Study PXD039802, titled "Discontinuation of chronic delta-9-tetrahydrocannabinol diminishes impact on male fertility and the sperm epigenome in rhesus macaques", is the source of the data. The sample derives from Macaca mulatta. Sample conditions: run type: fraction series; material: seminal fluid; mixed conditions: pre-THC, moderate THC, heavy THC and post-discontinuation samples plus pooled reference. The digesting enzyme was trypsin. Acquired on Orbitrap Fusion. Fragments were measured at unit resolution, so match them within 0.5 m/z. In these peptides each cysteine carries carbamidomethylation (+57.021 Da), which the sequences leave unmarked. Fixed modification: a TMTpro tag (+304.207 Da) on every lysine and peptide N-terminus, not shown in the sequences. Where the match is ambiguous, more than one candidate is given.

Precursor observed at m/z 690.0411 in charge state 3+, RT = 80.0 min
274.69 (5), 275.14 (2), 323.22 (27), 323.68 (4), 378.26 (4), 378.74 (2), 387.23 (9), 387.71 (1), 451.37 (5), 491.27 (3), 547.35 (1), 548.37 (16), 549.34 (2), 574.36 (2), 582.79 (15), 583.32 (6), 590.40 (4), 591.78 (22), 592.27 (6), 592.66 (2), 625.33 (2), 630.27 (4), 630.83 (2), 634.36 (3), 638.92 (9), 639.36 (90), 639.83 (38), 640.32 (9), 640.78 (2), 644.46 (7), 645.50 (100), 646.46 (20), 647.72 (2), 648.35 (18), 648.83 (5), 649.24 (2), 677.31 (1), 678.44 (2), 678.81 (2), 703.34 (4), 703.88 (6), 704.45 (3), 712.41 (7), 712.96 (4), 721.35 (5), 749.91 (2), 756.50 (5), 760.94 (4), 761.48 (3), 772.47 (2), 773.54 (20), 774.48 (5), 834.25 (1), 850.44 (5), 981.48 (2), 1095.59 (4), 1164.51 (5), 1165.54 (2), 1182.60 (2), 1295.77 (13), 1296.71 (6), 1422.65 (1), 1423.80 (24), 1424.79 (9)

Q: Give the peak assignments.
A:
  451.37 y1
  274.69 y2 2+
  645.50 y3
  323.22 y3 2+
  773.54 y4
  387.23 y4 2+
  590.40 b3
  721.35 b4
  850.44 b5
  981.48 b6
  1095.59 b7
  1182.60 b8
  591.78 b8 2+
  1295.77 b9
  648.35 b9 2+
  1423.80 b10
  712.41 b10 2+
  760.94 b11 2+
  756.50 y4-NH3
  582.79 b8-H2O 2+
  639.36 b9-H2O 2+
  548.37 y2 or b7 2+
  646.46 y3 isotope
  774.48 y4 isotope
  1296.71 b9 isotope
  1424.79 b10 isotope

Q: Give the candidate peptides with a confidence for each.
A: DAVMEMNSIQPPK
ID confidence: almost certain, 99%

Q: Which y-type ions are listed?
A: y1, y2, y3 and y4.

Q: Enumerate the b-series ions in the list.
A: b3, b4, b5, b6, b7, b8, b9, b10 and b11.

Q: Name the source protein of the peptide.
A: Solute carrier family 2, facilitated glucose transporter member 3 (LOC715795, F7GR02), residues 517 to 529; it is shared, with other genes numbering 1.

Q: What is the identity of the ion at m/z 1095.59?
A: m/z: 1095.59 | Ion: b7 | Description: the first 7 residues (DAVMEMN), charge 1+